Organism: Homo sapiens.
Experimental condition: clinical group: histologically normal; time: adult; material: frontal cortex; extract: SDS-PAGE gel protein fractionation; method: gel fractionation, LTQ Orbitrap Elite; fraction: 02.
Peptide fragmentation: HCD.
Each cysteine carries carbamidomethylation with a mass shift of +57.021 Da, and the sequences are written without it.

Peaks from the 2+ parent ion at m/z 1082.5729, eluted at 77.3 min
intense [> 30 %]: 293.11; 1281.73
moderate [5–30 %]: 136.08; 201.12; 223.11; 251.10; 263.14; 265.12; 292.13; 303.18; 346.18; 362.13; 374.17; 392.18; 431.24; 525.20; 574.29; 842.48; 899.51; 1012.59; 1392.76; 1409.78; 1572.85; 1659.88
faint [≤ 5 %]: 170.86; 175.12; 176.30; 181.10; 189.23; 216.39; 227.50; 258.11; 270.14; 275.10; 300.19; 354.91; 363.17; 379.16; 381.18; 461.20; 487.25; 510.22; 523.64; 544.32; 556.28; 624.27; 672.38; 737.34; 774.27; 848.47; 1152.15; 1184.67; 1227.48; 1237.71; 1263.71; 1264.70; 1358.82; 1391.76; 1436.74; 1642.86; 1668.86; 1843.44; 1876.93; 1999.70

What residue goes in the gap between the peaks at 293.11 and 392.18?
gap=99.07; residue=valine (V); residue mass=99.07

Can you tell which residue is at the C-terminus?
R, that is, arginine.

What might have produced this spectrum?
EYVISYQPTALGGLQLQQR
Reliability: 0.99

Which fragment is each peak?
136.08 = Imm-Y | 175.12 = y(1) | 201.12 = int IS | 223.11 = int SY-CO | 251.10 = int SY | 263.14 = int YV | 265.12 = a(2) | 270.14 = int PTA | 275.10 = b(2)-H2O | 292.13 = int YQ | 293.11 = b(2) | 300.19 = int VIS | 303.18 = y(2) | 374.17 = b(3)-H2O | 379.16 = int SYQ | 392.18 = b(3) | 431.24 = y(3) | 487.25 = b(4)-H2O | 544.32 = y(4) | 574.29 = b(5)-H2O | 672.38 = y(5) | 842.48 = y(7) | 899.51 = y(8) | 1012.59 = y(9) | 1184.67 = y(11) | 1263.71 = y(12)-H2O | 1264.70 = y(12)-NH3 | 1281.73 = y(12) | 1392.76 = y(13)-NH3 | 1409.78 = y(13) | 1572.85 = y(14) | 1642.86 = y(15)-NH3 | 1659.88 = y(15)

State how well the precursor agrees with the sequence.
We calculate m/z 1082.5735, so the error is -0.5 ppm.

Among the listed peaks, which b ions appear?
b2 and b3.

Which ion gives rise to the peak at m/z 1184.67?
The peak at m/z 1184.67 comes from y(11), that is, the last 11 residues (TALGGLQLQQR), charge 1+.

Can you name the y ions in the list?
y1, y2, y3, y4, y5, y7, y8, y9, y11, y12, y13, y14 and y15.